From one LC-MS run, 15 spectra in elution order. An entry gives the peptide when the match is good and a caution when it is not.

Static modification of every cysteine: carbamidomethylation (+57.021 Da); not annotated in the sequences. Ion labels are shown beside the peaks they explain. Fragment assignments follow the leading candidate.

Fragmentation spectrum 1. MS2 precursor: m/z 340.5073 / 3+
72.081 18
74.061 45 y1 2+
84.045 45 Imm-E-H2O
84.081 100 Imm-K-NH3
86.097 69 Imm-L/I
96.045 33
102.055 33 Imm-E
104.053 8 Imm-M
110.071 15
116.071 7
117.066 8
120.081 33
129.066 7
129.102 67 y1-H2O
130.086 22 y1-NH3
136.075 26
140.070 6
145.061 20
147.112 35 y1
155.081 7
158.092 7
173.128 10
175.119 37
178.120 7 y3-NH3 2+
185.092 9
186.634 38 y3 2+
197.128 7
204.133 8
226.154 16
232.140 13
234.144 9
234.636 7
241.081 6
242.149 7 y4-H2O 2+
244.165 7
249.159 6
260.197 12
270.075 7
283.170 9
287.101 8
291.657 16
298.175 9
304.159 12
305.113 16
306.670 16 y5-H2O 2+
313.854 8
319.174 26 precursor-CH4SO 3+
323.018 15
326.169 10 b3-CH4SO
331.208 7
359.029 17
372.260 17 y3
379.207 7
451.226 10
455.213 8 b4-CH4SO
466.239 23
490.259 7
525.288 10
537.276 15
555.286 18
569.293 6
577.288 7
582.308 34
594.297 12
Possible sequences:
1. M[Oxidation]EIEEPKK | long shot, 25%
2. something unlisted | likely, 75%
Neutral mass: 1018.500 Da

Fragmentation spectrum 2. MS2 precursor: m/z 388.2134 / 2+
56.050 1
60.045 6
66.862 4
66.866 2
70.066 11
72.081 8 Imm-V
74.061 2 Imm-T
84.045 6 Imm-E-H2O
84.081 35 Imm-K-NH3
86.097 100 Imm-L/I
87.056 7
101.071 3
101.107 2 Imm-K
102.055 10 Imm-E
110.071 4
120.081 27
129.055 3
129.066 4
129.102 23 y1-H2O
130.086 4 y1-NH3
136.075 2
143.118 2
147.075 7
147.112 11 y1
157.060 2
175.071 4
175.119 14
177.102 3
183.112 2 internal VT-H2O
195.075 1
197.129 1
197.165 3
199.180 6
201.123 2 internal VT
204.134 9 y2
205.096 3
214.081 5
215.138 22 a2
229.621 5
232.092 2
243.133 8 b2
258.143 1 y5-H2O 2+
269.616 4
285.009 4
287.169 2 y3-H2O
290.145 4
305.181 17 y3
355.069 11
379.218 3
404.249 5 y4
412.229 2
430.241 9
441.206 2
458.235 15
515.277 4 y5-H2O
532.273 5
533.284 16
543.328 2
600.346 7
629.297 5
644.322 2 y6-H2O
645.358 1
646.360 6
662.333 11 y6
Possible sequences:
1. LEEVTGK | near certain, 99%
Monoisotopic mass: 774.4123 Da
Bond coverage: 6 of 6
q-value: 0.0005
Neutral mass: 774.412 Da

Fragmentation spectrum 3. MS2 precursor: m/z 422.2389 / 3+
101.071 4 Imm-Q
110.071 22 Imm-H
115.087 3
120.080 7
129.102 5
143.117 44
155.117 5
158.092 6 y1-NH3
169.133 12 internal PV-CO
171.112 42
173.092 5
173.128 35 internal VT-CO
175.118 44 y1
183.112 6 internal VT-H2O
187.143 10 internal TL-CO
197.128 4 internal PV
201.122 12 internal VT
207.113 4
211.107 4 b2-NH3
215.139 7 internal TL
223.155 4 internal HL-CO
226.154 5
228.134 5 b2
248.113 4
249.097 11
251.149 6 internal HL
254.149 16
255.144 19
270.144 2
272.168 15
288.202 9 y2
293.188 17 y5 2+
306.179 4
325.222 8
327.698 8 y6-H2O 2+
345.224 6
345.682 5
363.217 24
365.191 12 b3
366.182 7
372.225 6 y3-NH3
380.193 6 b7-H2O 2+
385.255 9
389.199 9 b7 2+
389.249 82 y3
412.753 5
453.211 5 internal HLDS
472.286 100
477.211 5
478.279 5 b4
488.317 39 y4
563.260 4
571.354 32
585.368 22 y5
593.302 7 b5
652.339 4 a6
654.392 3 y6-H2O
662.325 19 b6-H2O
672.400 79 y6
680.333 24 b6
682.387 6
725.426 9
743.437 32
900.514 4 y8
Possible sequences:
1. VQHLDSPVTLR | near certain, 99%
Monoisotopic mass: 1263.6935 Da
Bond coverage: 9 of 10
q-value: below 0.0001
Neutral mass: 1263.695 Da

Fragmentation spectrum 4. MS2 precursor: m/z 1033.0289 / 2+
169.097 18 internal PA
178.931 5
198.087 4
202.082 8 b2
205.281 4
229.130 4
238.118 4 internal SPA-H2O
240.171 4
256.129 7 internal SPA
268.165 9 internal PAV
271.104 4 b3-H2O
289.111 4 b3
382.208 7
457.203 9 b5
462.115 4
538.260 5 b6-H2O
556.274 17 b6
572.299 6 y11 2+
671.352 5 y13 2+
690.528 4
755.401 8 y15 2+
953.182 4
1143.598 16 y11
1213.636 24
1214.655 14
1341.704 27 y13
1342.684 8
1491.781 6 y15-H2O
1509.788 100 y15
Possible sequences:
1. NSSPAVPAPTPEGVQAVNTTK | very likely, 90%
Monoisotopic mass: 2064.0487 Da
Bond coverage: 6 of 20
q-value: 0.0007
Neutral mass: 2064.043 Da

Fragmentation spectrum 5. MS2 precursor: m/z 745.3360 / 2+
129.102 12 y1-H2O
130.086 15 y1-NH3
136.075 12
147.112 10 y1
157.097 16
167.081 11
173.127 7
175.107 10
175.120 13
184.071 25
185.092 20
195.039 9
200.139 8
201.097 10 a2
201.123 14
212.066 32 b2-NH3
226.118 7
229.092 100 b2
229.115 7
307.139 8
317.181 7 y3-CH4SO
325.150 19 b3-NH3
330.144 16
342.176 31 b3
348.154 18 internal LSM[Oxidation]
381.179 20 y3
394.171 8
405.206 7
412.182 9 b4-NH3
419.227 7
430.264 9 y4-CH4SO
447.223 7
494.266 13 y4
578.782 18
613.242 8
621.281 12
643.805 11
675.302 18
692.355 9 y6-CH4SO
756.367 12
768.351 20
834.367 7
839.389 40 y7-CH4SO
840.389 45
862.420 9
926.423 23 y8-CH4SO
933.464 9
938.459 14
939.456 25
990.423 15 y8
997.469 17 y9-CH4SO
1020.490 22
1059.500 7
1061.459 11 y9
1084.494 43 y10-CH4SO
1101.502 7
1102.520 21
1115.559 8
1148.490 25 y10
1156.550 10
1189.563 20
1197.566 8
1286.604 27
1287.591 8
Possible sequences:
1. NNLSASM[Oxidation]FDLSM[Oxidation]K | near certain, 99%
Monoisotopic mass: 1488.6589 Da
Bond coverage: 7 of 12
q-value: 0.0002
Neutral mass: 1488.657 Da

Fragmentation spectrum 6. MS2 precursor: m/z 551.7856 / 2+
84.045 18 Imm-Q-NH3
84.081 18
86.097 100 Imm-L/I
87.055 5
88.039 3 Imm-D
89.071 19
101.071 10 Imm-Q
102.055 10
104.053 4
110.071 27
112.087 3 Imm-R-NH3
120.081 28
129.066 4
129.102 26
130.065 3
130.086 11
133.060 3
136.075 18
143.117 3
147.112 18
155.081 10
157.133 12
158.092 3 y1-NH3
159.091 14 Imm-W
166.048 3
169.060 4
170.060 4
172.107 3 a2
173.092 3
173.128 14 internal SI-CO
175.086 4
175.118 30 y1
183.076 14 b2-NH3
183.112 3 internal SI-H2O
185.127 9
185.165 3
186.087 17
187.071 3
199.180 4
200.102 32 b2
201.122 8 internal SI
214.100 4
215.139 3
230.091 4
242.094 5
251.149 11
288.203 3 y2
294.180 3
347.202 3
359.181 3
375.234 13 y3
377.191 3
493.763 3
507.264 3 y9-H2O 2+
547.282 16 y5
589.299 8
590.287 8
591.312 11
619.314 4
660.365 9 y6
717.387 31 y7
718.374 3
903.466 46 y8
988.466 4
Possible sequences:
1. AQWGIGDSIR | near certain, 99%
Monoisotopic mass: 1101.5567 Da
Bond coverage: 7 of 9
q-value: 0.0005
Neutral mass: 1101.557 Da

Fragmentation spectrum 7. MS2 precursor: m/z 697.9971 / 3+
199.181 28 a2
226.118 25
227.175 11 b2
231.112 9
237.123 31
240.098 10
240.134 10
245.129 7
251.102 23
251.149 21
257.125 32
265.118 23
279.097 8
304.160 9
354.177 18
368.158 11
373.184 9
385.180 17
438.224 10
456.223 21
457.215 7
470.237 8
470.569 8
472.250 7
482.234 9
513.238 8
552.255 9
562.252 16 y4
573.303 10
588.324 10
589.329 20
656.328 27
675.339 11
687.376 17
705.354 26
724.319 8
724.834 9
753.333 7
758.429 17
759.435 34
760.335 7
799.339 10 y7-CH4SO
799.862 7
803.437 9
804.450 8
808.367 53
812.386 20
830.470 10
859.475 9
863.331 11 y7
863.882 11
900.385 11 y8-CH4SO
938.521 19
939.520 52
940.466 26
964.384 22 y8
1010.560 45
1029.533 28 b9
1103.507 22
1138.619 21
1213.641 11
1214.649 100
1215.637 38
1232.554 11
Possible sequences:
1. IIEKDIMEGVTADDHM[Oxidation]MK | toss-up, 45%
2. IIEKDIMEGVTADDHMM[Oxidation]K | toss-up, 45%
Neutral mass: 2090.969 Da

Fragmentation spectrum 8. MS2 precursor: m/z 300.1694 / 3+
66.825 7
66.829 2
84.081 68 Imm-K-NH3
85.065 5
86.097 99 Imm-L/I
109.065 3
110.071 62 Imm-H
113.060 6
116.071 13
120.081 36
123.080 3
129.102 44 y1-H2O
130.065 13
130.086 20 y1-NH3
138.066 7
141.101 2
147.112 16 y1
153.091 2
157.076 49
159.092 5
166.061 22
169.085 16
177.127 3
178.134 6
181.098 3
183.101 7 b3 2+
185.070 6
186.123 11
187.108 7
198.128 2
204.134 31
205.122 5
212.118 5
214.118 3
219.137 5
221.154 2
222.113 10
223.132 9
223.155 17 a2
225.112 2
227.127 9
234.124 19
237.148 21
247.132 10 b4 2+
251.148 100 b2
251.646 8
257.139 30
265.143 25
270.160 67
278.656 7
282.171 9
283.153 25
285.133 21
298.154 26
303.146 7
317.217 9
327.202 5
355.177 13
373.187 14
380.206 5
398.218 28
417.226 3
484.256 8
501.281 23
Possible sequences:
1. HLNQMKK | very likely, 85%
2. something unlisted | long shot, 15%
Monoisotopic mass: 897.4855 Da
Bond coverage: 4 of 6
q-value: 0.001
Neutral mass: 897.486 Da

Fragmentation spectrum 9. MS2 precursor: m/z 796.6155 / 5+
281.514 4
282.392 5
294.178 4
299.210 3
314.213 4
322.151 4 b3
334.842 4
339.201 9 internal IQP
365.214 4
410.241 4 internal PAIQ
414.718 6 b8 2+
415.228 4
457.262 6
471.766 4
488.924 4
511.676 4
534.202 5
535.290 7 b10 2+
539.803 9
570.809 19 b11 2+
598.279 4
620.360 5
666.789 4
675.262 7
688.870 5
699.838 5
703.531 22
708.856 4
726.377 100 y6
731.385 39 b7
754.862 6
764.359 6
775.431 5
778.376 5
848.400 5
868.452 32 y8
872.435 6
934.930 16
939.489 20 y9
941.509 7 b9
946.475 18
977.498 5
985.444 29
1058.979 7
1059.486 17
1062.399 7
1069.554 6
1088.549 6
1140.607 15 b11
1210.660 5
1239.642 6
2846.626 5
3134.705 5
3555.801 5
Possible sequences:
1. SPHPAIQPLQAPQPAVHVQGQEPLTASM[Oxidation]LAAAPPQEQK | toss-up, 60%
2. something unlisted | toss-up, 40%
Neutral mass: 3978.041 Da

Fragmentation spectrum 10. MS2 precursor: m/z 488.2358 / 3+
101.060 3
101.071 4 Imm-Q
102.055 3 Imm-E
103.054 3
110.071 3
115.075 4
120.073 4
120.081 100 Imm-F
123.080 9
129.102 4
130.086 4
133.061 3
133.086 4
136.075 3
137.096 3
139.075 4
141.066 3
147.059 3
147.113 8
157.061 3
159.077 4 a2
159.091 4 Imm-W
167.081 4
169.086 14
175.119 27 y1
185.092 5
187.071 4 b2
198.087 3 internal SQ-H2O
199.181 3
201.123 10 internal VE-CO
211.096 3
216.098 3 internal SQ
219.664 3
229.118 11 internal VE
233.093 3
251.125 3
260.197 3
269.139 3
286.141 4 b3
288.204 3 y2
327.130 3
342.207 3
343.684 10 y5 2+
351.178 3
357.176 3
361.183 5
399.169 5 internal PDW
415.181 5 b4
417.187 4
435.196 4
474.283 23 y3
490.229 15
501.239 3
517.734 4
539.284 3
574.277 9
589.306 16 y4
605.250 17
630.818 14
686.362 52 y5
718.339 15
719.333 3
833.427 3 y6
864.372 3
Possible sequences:
1. ADVESQFPDWIR | near certain, 99%
Monoisotopic mass: 1461.6888 Da
Bond coverage: 9 of 11
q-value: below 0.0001
Neutral mass: 1461.686 Da

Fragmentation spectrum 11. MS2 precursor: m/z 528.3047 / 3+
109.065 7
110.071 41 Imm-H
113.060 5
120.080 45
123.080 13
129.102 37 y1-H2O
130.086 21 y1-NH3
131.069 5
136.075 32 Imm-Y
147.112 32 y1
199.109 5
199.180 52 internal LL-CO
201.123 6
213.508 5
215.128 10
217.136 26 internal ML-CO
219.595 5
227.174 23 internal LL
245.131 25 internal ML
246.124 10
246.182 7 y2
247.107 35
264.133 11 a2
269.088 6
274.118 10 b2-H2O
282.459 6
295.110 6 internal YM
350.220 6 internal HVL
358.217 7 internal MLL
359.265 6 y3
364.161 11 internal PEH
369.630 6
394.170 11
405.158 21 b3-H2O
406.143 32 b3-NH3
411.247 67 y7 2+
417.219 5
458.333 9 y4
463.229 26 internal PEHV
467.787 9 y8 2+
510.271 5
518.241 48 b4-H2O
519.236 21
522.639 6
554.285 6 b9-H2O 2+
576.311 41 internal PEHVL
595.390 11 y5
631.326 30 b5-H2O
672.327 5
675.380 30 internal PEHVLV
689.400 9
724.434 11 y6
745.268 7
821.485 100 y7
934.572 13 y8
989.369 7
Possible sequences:
1. QYMLLLPEHVLVK | near certain, 99%
Monoisotopic mass: 1581.8953 Da
Bond coverage: 8 of 12
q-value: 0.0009
Neutral mass: 1581.892 Da

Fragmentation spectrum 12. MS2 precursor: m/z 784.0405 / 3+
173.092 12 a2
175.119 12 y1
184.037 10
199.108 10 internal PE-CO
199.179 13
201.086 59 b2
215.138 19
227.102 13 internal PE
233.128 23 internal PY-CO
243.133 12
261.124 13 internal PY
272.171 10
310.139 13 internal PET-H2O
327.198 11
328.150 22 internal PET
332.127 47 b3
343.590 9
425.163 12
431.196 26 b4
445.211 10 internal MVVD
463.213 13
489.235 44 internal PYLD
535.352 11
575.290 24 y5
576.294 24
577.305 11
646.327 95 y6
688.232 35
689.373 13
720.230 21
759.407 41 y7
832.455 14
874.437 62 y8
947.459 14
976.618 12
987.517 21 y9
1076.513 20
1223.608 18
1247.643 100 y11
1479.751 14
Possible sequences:
1. AEMVVDPETMPYLDIANQTGR | near certain, 99%
Monoisotopic mass: 2349.0981 Da
Bond coverage: 10 of 20
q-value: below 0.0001
Neutral mass: 2349.100 Da

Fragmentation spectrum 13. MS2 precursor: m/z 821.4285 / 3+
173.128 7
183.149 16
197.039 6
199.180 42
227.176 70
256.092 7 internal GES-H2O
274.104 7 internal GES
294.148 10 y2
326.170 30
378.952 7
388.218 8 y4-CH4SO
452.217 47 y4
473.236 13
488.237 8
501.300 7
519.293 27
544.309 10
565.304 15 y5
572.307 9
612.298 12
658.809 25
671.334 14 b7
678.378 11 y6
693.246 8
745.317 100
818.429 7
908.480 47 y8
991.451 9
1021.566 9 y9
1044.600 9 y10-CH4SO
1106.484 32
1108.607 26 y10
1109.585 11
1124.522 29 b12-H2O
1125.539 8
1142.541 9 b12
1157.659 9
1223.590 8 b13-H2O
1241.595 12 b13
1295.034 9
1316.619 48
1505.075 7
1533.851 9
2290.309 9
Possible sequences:
1. LGPSQSTPTGESVISITELISAM[Oxidation]K | very likely, 90%
Monoisotopic mass: 2461.2622 Da
Bond coverage: 10 of 23
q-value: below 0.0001
Neutral mass: 2461.264 Da

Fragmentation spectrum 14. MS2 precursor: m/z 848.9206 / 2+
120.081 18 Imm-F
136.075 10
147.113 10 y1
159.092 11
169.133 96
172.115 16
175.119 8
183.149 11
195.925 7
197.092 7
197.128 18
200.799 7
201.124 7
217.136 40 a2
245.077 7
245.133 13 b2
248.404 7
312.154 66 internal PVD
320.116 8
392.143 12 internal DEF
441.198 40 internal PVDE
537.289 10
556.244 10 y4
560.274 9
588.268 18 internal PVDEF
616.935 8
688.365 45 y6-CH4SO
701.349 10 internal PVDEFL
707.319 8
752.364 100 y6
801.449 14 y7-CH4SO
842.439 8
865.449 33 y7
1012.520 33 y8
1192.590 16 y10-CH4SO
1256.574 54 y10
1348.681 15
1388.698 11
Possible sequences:
1. MLPVDEFLPVM[Oxidation]FDK | near certain, 99%
Monoisotopic mass: 1695.8252 Da
Bond coverage: 7 of 13
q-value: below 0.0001
Neutral mass: 1695.827 Da

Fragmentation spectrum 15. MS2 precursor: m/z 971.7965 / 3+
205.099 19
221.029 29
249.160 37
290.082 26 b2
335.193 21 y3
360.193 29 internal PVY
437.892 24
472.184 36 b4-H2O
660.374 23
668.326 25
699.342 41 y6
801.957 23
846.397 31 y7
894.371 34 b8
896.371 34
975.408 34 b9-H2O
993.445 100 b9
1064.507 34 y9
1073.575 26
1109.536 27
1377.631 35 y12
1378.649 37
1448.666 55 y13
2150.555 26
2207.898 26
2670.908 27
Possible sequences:
1. ECVTFAADVPVYIAGQQAFFNYSTSK | very likely, 90%
Monoisotopic mass: 2912.3691 Da
Bond coverage: 9 of 25
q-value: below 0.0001
Neutral mass: 2912.368 Da

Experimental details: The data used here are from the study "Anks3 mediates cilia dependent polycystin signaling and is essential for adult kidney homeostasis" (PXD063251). Sample from Mus musculus. Anti-Anks3 immunoprecipitation with Protein G magnetic beads; SDS-PAGE, 75 kDa band excised, in-gel reduction, alkylation and trypsin digestion; nanoACQUITY C18 nanoLC, Orbitrap HCD MS/MS, label-free quantitation, triplicate injections. The sample: strain: Pkd1 flox/flox; Pax8rtTA; TetOCre; material: primary kidney cell culture; extract: anti-Anks3 immunoprecipitate, 75 kDa gel band. Cleaved with trypsin. Spectrometer: Q Exactive Plus.